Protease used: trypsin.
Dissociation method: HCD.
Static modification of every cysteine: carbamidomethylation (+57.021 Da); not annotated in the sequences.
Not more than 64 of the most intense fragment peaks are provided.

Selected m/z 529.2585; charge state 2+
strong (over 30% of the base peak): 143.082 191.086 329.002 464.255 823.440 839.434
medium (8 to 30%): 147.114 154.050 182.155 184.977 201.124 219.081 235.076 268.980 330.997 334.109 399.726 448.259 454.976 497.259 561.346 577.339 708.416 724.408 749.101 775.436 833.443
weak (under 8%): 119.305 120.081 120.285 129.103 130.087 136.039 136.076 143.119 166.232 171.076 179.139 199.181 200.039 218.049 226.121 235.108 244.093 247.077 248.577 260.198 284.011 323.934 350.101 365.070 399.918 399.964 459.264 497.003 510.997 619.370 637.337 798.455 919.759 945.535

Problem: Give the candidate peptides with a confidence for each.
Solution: SMDFIGM[+15.9949]IK - 90%; alternatively SM[+15.9949]DFIGMIK - 10%

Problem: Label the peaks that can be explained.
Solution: 120.08 imm(F), 129.10 y1-H2O, 130.09 y1-NH3, 147.11 y1, 191.09 a2, 219.08 b2, 260.20 y2, 334.11 b3, 464.26 y4, 497.26 precursor-CH4SO++, 577.34 y5, 724.41 y6, 775.44 y7-CH4SO, 839.43 y7

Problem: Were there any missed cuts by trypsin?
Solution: None were missed.

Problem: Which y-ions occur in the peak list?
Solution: y1, y2, y4, y5, y6 and y7.

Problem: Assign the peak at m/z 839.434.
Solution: m/z 839.434, ion y7, the last 7 residues (DFIGMIK), charge 1+.